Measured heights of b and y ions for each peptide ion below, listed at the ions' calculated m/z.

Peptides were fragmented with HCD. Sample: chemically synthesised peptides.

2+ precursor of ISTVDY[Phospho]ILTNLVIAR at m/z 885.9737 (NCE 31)
175.119	31	y(1)
201.123	6	b(2)
246.156	31	y(2)
359.240	47	y(3)
458.309	24	y(4)
571.393	11	y(5)
685.436	36	y(6)
759.296	8	b(6)
786.483	91	y(7)
872.380	7	b(7)
899.567	100	y(8)
1012.651	56	y(9)
1255.681	33	y(10)
1370.708	90	y(11)
1469.776	14	y(12)
1570.824	8	y(13)

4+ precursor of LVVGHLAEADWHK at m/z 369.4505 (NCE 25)
147.113	18	y(1)
213.160	28	b(2)
235.629	30	y(3)^2+
284.172	24	y(2)
293.143	7	y(4)^2+
328.661	24	y(5)^2+
369.517	29	y(9)^3+
388.525	25	y(10)^3+
393.182	4	y(6)^2+
421.547	69	y(11)^3+
428.701	9	y(7)^2+
454.570	11	y(12)^3+
470.251	34	y(3)
485.243	9	y(8)^2+
506.309	3	b(5)
553.773	25	y(9)^2+
582.283	100	y(10)^2+
585.278	28	y(4)
631.817	49	y(11)^2+
656.315	31	y(5)
690.430	2	b(7)
785.358	23	y(6)
856.395	33	y(7)
969.479	24	y(8)

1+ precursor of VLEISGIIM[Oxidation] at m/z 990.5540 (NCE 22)
166.053	2	y(1)
279.137	11	y(2)
342.202	4	b(3)
392.221	4	y(3)
449.243	16	y(4)
455.286	5	b(4)
536.275	28	y(5)
542.318	4	b(5)
599.340	38	b(6)
649.359	12	y(6)
712.424	100	b(7)
778.401	7	y(7)
825.508	46	b(8)

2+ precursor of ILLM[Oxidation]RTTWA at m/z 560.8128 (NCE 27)
227.175	47	b(2)
276.134	22	y(2)
340.259	5	b(3)
377.182	3	y(3)
423.249	4	b(7)^2+
447.729	24	y(7)^2+
487.295	2	b(4)
504.271	14	y(8)^2+
516.289	11	b(8)^2+
634.331	8	y(5)
643.396	3	b(5)
744.444	6	b(6)
781.366	27	y(6)
845.491	44	b(7)
894.450	100	y(7)
1007.534	22	y(8)
1031.571	2	b(8)

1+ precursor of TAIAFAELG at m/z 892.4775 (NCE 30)
173.092	30	b(2)
189.123	8	y(2)
286.176	100	b(3)
357.213	94	b(4)
504.282	54	b(5)
575.319	41	b(6)
704.361	46	b(7)

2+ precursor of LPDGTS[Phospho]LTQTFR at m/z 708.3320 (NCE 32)
175.119	68	y(1)
211.144	40	b(2)
322.187	21	y(2)
326.171	28	b(3)
423.235	43	y(3)
484.240	15	b(5)
517.239	12	y(8)^2+
551.294	49	y(4)
651.790	100	y(11)^2+
765.425	39	y(6)
932.424	17	y(7)

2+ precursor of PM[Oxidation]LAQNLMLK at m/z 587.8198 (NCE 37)
147.113	95	y(1)
245.095	100	b(2)
260.197	70	y(2)
358.180	31	b(3)
391.237	21	y(3)
429.217	29	b(4)
504.321	15	y(4)
557.275	27	b(5)
618.364	19	y(5)
671.318	64	b(6)
746.423	19	y(6)
784.402	21	b(7)
817.460	40	y(7)
930.544	53	y(8)
1077.579	21	y(9)

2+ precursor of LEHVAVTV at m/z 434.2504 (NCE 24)
110.071	2	imm(H)
118.086	63	y(1)
219.134	82	y(2)
243.134	3	b(2)
275.653	1	b(5)^2+
318.202	2	y(3)
325.187	3	b(6)^2+
375.711	22	b(7)^2+
380.193	11	b(3)
479.261	19	b(4)
550.298	47	b(5)
625.367	1	y(6)
649.367	100	b(6)
750.414	63	b(7)

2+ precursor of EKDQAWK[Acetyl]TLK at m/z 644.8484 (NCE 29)
147.113	25	y(1)
258.145	7	b(2)
260.197	14	y(2)
361.245	28	y(3)
373.172	16	b(3)
501.230	5	b(4)
515.254	2	b(8)^2+
531.350	34	y(4)
572.267	4	b(5)
580.327	31	y(9)^2+
717.429	51	y(5)
758.347	3	b(6)
788.466	52	y(6)
916.525	32	y(7)
928.452	5	b(7)
1029.500	5	b(8)
1031.552	100	y(8)
1142.584	6	b(9)